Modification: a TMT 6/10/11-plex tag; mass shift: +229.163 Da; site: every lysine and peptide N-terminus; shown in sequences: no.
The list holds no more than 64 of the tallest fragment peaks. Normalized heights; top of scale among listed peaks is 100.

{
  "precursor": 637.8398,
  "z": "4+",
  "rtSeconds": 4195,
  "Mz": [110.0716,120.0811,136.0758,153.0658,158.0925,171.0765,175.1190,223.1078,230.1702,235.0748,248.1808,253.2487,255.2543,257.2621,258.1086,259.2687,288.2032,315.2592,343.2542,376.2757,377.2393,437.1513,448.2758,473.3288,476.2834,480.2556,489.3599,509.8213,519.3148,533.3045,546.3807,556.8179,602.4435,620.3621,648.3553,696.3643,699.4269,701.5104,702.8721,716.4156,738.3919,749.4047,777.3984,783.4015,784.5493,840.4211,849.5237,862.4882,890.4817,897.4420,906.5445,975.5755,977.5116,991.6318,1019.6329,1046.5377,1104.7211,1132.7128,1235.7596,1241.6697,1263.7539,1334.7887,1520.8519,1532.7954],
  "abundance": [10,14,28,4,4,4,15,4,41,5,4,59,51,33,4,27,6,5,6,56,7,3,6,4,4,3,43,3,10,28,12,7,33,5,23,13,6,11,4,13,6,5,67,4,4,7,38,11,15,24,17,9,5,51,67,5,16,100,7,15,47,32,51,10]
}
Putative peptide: FKDGILMAADMGGSYGSTLR 99%
Modified residues: only the fixed ones; Formula: C106[13C]8H184N26[15N]2O33S2; Monoisotopic mass: 2547.3231 Da; Measured neutral mass: 2547.330 Da; Stretches of unproven order: K2-D3, A9-D10, S17-T18
Assignments:
175.1190	y1
288.2032	y2
476.2834	y4
533.3045	y5
696.3643	y6
783.4015	y7
840.4211	y8
897.4420	y9
377.2393	b1
849.5237	b3
906.5445	b4
1019.6329	b5
1132.7128	b6
1263.7539	b7
1334.7887	b8
1520.8519	b10
158.0925	y1-NH3
991.6318	a5
1104.7211	a6
1235.7596	a7
258.1086	AAD internal
120.0811	imm. F
136.0758	imm. Y
230.1702	cleaved tag
Likely interfering peptide: FAAEEISSM(ox)VLIK (3+, m/z 638.04): y1 376.2757, b2 448.2758, y2 489.3599, b3 519.3148, y3 602.4435, b4 648.3553, y4 701.5104, b5 777.3984, b6 890.4817, b7 977.5116

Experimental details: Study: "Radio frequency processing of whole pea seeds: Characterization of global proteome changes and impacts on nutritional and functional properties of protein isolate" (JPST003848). The specimen is from Lathyrus oleraceus subsp. oleraceus. Experimental condition: material: seed protein isolate. Protein cleavage by trypsin. Instrument of acquisition: Q Exactive.